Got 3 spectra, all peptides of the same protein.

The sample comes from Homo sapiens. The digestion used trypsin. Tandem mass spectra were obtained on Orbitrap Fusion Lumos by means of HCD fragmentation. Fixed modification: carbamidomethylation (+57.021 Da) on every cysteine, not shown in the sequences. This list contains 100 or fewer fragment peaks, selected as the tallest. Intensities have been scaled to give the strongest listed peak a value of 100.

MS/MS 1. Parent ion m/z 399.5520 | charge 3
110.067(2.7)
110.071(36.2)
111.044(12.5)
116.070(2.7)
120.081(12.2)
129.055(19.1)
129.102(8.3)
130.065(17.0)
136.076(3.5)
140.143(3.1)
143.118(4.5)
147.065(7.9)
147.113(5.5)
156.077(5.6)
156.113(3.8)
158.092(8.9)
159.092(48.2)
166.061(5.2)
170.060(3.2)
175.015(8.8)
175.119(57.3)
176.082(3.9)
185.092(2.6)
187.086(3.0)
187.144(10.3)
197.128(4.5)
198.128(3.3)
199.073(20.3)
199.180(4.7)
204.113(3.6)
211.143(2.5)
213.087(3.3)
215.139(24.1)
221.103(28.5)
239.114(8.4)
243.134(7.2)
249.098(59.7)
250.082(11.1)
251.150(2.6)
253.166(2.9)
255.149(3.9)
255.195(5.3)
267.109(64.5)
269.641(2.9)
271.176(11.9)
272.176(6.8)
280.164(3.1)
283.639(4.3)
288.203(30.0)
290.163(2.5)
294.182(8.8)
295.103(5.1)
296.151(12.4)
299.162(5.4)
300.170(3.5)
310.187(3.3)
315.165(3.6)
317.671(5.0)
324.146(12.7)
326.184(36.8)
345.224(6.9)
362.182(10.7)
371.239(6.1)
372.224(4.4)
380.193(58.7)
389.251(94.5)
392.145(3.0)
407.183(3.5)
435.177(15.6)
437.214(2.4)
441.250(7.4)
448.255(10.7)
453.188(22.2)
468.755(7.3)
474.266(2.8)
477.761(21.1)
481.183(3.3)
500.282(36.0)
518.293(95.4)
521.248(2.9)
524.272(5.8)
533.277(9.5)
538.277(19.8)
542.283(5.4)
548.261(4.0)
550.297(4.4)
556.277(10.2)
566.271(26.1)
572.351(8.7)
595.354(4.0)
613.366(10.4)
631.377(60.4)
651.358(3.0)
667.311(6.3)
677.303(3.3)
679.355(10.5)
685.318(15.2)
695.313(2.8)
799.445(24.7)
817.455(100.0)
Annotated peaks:
- 175.119: y1
- 288.203: y2
- 389.251: y3
- 518.293: y4
- 631.377: y5
- 817.455: y6
- 477.761: y7 2+
- 542.283: y8 2+
- 243.134: b2
- 380.193: b3
- 566.271: b4
- 283.639: b4 2+
- 679.355: b5
- 158.092: y1-NH3
- 271.176: y2-NH3
- 371.239: y3-H2O
- 372.224: y3-NH3
- 500.282: y4-H2O
- 613.366: y5-H2O
- 799.445: y6-H2O
- 468.755: y7-H2O 2+
- 533.277: y8-H2O 2+
- 362.182: b3-H2O
- 548.261: b4-H2O
- 215.139: a2
- 538.277: a4
- 651.358: a5
- 239.114: int(EH-CO)
- 249.098: int(EH-H2O)
- 267.109: int(EH)
- 272.176: int(WL-CO)
- 296.151: int(HW-CO)
- 300.170: int(WL)
- 324.146: int(HW)
- 435.177: int(EHW-H2O)
- 453.188: int(EHW)
- 110.071: H immonium
- 159.092: W immonium
ID: LEHWLETLR, probability 99%

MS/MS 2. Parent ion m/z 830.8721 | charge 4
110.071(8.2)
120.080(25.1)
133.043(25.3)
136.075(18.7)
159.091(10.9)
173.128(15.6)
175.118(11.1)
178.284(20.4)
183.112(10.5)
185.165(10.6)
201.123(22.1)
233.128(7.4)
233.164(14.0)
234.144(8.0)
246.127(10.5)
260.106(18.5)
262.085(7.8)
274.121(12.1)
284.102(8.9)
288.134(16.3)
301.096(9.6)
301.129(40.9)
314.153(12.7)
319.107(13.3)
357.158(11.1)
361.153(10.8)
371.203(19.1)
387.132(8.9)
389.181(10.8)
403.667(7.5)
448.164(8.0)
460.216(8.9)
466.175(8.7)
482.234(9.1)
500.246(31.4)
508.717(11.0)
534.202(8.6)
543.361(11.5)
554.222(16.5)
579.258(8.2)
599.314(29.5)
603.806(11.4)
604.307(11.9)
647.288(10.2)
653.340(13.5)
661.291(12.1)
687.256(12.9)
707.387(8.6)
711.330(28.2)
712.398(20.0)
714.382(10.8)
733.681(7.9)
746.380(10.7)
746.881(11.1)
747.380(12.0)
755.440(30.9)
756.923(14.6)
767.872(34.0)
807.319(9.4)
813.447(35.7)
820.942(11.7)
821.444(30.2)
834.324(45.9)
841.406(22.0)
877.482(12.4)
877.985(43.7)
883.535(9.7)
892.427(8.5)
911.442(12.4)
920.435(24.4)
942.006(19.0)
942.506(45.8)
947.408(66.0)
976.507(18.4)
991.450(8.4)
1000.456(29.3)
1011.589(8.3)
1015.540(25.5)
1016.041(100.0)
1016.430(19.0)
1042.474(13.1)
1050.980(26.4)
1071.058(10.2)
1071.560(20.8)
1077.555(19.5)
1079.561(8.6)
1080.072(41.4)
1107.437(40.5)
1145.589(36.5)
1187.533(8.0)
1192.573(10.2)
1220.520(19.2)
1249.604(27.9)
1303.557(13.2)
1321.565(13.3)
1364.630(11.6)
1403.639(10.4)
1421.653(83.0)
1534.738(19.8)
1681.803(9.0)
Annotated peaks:
- 234.144: y2
- 371.203: y3
- 500.246: y4
- 599.314: y5
- 712.398: y6
- 813.447: y7
- 976.507: y8
- 1077.555: y9
- 1192.573: y10
- 1249.604: y11
- 1364.630: y12
- 1421.653: y13
- 711.330: y13 2+
- 1534.738: y14
- 767.872: y14 2+
- 1681.803: y15
- 841.406: y15 2+
- 920.435: y17 2+
- 1000.456: y18 2+
- 1050.980: y19 2+
- 1187.533: y21 2+
- 301.129: b2
- 687.256: b5
- 834.324: b6
- 947.408: b7
- 1107.437: b8
- 554.222: b8 2+
- 1220.520: b9
- 1321.565: b10
- 661.291: b10 2+
- 482.234: y4-H2O
- 1403.639: y13-H2O
- 911.442: y17-H2O 2+
- 991.450: y18-H2O 2+
- 1042.474: y19-NH3 2+
- 1303.557: b10-H2O
- 246.127: int(IC-CO)
- 262.085: int(TC)
- 274.121: int(IC)
- 301.096: int(TCG-H2O)
- 319.107: int(TCG)
- 387.132: int(PEC)
- 466.175: int(CGTF)
- 534.202: int(PECF)
- 647.288: int(PECFI)
- 807.319: int(PECFIC)
- 110.071: H immonium
- 120.080: F immonium
- 133.043: C(cam) immonium
- 136.075: Y immonium
ID: YHPECFICLTCGTFIGDGDTYTLVEHSK, probability 99%

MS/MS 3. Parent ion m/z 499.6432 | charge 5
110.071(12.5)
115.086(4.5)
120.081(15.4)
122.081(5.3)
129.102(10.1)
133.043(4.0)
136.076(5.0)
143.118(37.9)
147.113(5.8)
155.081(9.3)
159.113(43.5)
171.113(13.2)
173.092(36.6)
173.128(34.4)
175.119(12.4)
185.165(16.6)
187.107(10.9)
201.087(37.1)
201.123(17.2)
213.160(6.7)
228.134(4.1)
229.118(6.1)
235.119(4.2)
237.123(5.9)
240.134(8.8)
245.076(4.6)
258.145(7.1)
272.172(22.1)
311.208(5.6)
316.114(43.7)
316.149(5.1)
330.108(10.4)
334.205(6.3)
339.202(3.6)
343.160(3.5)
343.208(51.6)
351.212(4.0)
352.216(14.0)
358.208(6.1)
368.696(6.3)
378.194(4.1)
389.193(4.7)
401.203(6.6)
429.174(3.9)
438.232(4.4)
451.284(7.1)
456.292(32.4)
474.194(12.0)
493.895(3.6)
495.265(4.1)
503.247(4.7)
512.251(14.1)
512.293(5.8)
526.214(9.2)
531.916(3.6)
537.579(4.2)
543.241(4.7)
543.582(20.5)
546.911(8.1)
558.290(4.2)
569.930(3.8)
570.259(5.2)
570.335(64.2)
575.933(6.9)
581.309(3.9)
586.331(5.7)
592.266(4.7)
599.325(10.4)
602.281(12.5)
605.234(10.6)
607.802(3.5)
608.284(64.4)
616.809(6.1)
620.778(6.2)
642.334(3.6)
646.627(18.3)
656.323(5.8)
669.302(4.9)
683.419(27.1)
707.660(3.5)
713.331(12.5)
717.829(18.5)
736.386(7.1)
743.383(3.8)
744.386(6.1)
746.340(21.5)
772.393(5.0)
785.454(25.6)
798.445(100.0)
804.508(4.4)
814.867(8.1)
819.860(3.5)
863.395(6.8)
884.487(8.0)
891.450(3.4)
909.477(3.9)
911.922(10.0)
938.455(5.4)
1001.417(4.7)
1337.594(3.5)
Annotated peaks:
- 175.119: y1
- 512.293: y4
- 599.325: y5
- 736.386: y6
- 368.696: y6 2+
- 512.251: y9 2+
- 592.266: y10 2+
- 620.778: y11 2+
- 1337.594: y12
- 669.302: y12 2+
- 717.829: y13 2+
- 746.340: y14 2+
- 814.867: y15 2+
- 543.582: y15 3+
- 863.395: y16 2+
- 575.933: y16 3+
- 911.922: y17 2+
- 608.284: y17 3+
- 646.627: y18 3+
- 713.331: y20 3+
- 171.113: b2
- 258.145: b3
- 358.208: y3-NH3
- 495.265: y4-NH3
- 581.309: y5-H2O
- 503.247: y9-H2O 2+
- 240.134: b3-H2O
- 339.202: b4-H2O
- 143.118: a2
- 316.149: int(SID)
- 389.193: int(PPHG)
- 110.071: H immonium
- 133.043: C(cam) immonium
ID: GLSVSIDPPHGPPGCGTEHSHTVR, probability 99%

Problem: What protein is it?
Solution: LIM domain kinase 1 (LIMK1, P53667).

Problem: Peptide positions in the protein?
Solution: YHPECFICLTCGTFIGDGDTYTLVEHSK (104-131), GLSVSIDPPHGPPGCGTEHSHTVR (177-200), LEHWLETLR (600-608).

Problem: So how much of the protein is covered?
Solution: 61 of 647 residues covered (9%).